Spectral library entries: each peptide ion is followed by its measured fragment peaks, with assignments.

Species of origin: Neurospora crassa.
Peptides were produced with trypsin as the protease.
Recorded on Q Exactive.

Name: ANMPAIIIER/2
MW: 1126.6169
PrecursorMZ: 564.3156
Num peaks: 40
110.0720 7
119.0500 8
120.0810 22
129.1030 8
136.0760 100
158.0930 5 a2
169.0610 3 b2-NH3
169.0970 5
173.1290 18
175.1190 27 y1
178.0870 10
185.1650 8
186.0880 15 b2
201.1230 4
215.1390 3
223.1080 16
235.1070 5
243.1340 5
263.1020 3
274.1880 8
277.1180 5
282.1810 4
292.1280 4
305.1610 6
322.1870 3
485.2520 10
530.3300 4 y4
534.2680 3
614.2960 7
634.3410 4
643.4140 4 y5
673.3600 6
714.4520 5 y6
761.3620 16
786.4550 4
811.5040 15 y7
876.3870 12
925.4540 4
926.4740 4
963.4230 10
How sure: near certain

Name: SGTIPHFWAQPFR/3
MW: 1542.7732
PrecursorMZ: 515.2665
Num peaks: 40
101.0710 12 imm. Q
110.0720 26 imm. H
117.0660 9 a2
119.0500 9
120.0810 32 imm. F
129.1030 24
130.0870 16
136.0760 100
143.1180 11
147.1130 23
166.0620 10
171.1130 8
175.1190 17 y1
185.1290 8
187.1440 9
228.1340 16
235.1200 39
245.0770 20
249.1600 8
251.1030 8
258.1080 14
260.1970 15
279.0980 23
313.1880 8
314.1720 8
329.1450 13
357.1770 9
402.2270 9
408.1410 41
419.2400 20 y3
423.2640 11
428.2140 8
429.2130 9
544.7740 8 y8²⁺
552.3040 9
618.3390 14 y5
667.3310 15
804.4170 23 y6
830.3930 14
951.4830 26 y7
How sure: near certain

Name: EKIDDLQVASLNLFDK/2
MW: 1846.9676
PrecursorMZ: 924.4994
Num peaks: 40
120.0810 14 imm. F
129.1030 100 y1-H2O
130.0860 12 y1-NH3
147.1130 23 y1
200.1390 8 QV-CO internal
218.1510 8
219.0800 13
222.1240 13
228.1350 24 QV internal
240.1350 73 b2-H2O
247.0750 23
258.1460 16 b2
262.1400 27 y2
299.1720 11 QVA internal
333.1760 8
335.2090 12
344.1460 19 IDD internal
346.1440 8
353.2190 16 b3-H2O
371.2290 26 b3
409.2080 31 y3
468.2460 17 b4-H2O
486.2570 9 b4
489.2690 14
522.2960 14 y4
545.2390 9
583.2730 14 b5-H2O
636.3390 18 y5
675.3350 8
746.3660 8
749.4230 8 y6
824.4210 9 b7-H2O
836.4520 18 y7
842.4240 8 b7
907.4910 28 y8
1006.5550 19 y9
1117.6100 9
1134.6190 11 y10
1247.7010 8 y11
1477.7560 9 y13
How sure: very likely

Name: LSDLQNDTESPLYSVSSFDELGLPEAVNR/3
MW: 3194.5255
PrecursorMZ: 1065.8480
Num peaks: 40
120.0810 12 imm. F
129.1020 3
136.0760 22 imm. Y
159.0920 7
159.1130 4 SV-CO internal
175.1190 11 y1
183.1500 7 PL-CO internal
184.0730 3
187.1080 3 SV internal
201.1230 5 b2
211.1450 7 PL internal
227.1030 8 PE internal
242.1500 4 LQ internal
245.0770 6 DE internal
263.1030 4 FD internal
272.1370 6 y2-NH3
289.1620 13 y2
298.1420 13 b3-H2O
316.1510 11 b3
374.2090 4 PLY internal
388.2310 7 y3
392.1460 4 FDE internal
401.2410 4 a4
429.2330 4 b4
437.1650 5 SSFD internal
443.2310 6
459.2700 23 y4
557.2920 4 b5
668.3370 8 y6-NH3
685.3640 100 y6
786.3660 5 b7
798.4490 17 y7
855.4700 51 y8
968.5520 12 y9
1085.4840 6 b10-H2O
1086.4611 3 b10-NH3
1097.6060 6 y10
1103.4850 5 b10
1212.6190 9 y11
1533.7690 4 y14
How sure: near certain

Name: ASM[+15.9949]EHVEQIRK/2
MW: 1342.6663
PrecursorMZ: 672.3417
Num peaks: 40
101.0720 9 imm. Q
110.0720 90 imm. H
113.0710 8
129.1030 65 y1-H2O
147.1120 20 y1
157.1340 18
159.0760 17 b2
175.1190 59
209.1410 8 HV-CO internal
224.1020 22
237.1340 9 HV internal
303.2130 10 y2
306.1120 7 b3
391.2170 20
416.2580 9
455.2670 68 y7²⁺
480.2240 11
508.2150 23 b5-CH4SO
510.7830 22 y8-H2O²⁺
544.3570 39 y4
545.3040 47
561.3100 32
567.2870 32
572.2130 21 b5
576.2990 36
579.2900 7
604.8230 22
607.2850 9 b6-CH4SO
608.2900 18
623.8440 30
631.3340 20
631.8300 21
640.3430 75 precursor-CH4SO²⁺
644.3770 35
656.3720 20 y5-NH3
772.4690 100 y6
781.4230 27
909.5270 47 y7
910.4910 21
1038.5540 26
How sure: near certain